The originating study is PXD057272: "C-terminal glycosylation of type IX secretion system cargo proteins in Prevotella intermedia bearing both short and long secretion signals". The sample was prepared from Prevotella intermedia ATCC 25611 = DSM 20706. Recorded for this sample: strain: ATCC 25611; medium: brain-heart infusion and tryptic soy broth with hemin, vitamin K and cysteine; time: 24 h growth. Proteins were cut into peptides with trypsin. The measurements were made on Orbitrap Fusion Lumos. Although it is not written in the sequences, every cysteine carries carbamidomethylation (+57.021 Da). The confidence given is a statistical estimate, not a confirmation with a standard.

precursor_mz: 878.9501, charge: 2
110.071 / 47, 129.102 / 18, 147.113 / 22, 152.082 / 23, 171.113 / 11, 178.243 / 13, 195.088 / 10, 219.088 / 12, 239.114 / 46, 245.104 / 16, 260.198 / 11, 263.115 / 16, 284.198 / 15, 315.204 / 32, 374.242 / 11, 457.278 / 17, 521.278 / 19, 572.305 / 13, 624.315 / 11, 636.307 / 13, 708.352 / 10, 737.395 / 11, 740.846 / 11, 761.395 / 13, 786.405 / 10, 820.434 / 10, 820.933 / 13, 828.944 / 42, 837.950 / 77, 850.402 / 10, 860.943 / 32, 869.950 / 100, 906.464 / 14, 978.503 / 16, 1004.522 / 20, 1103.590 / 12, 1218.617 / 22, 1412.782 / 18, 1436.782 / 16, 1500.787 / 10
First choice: unassigned